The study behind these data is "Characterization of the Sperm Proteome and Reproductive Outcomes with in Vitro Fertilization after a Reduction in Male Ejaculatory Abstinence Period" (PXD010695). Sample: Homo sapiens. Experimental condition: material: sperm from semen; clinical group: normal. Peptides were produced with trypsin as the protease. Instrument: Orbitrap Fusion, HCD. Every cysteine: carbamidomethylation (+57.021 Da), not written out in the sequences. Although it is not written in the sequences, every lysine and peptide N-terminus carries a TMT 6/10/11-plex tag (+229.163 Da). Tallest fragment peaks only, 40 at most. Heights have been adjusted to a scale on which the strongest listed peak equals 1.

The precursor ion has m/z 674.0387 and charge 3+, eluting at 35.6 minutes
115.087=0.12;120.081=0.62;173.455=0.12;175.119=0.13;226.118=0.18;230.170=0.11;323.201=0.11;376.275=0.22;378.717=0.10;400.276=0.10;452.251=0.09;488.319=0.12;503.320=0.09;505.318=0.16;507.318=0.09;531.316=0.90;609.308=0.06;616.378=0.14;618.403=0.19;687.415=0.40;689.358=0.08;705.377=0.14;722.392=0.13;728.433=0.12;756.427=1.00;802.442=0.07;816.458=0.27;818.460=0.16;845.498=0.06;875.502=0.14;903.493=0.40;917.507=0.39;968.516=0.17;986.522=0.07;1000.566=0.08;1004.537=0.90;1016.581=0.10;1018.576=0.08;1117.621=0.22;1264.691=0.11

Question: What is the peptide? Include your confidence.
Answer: LGMPQFLSTEAQSLLR
Posterior probability: 90%

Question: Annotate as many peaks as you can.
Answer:
m/z 120.081: immonium F
m/z 175.119: y1
m/z 226.118: PQ internal
m/z 230.170: tag ion
m/z 400.276: b2
m/z 488.319: y4
m/z 503.320: a3
m/z 531.316: b3
m/z 616.378: y5
m/z 687.415: y6
m/z 728.433: a5
m/z 756.427: b5
m/z 816.458: y7
m/z 875.502: a6
m/z 903.493: b6
m/z 917.507: y8
m/z 986.522: y9-H2O
m/z 1004.537: y9
m/z 1016.581: b7
m/z 1117.621: y10
m/z 1264.691: y11

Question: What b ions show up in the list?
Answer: b2, b3, b5, b6 and b7.

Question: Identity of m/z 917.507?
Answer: The peak at m/z 917.507 belongs to y8, i.e. the last 8 residues (TEAQSLLR), charge 1+.

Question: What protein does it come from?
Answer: Ribosomal protein S6 kinase alpha-1 (RPS6KA1, Q15418), residues 279 to 294.